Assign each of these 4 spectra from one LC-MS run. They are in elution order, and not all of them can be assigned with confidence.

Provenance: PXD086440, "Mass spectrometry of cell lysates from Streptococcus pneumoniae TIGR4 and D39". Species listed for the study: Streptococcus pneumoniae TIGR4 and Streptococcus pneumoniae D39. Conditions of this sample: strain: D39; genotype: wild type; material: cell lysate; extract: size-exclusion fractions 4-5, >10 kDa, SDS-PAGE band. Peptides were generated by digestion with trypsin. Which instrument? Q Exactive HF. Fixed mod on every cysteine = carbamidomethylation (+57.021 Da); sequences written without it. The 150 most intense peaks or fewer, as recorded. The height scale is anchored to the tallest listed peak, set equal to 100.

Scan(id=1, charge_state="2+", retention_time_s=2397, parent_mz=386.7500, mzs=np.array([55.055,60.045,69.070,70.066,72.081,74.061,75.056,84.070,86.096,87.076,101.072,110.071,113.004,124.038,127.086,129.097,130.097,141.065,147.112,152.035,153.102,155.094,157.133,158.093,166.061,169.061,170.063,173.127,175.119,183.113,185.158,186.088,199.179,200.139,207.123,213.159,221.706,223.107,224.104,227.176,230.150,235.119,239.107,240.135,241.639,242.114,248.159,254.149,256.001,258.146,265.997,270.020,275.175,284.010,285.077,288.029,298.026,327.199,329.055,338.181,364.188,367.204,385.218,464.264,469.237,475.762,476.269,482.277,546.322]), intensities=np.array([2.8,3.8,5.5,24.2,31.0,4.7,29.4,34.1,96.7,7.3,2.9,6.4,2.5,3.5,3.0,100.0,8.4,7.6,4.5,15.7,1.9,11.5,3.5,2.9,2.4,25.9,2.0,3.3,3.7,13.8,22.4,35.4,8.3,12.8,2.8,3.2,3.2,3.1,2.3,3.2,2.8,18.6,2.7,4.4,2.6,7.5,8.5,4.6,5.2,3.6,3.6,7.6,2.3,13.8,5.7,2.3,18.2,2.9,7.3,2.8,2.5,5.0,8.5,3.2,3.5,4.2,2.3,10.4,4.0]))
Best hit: no peptide assigned

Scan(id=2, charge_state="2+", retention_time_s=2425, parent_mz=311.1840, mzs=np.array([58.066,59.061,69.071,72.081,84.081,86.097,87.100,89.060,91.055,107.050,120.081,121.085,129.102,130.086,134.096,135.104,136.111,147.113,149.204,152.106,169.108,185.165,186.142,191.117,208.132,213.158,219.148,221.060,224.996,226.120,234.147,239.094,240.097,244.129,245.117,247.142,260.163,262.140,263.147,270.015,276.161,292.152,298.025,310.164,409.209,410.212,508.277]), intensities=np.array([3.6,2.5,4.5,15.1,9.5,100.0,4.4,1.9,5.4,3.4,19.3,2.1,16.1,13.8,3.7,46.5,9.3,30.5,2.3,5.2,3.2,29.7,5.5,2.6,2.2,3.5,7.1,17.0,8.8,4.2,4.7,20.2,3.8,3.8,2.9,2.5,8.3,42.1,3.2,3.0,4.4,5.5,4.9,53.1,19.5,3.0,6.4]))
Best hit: no confident match

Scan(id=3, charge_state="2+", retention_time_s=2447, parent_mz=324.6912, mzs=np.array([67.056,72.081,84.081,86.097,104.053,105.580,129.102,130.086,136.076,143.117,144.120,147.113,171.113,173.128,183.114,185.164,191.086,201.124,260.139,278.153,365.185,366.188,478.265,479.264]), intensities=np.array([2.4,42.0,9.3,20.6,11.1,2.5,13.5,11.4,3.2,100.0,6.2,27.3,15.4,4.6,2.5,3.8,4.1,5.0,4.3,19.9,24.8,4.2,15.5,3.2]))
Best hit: no reliable match

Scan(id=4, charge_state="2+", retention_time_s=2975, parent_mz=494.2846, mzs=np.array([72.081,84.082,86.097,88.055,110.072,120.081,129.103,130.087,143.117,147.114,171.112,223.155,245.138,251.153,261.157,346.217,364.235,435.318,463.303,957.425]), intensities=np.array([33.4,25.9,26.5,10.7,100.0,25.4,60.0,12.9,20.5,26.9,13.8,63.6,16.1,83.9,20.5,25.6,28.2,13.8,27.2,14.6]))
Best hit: no peptide assigned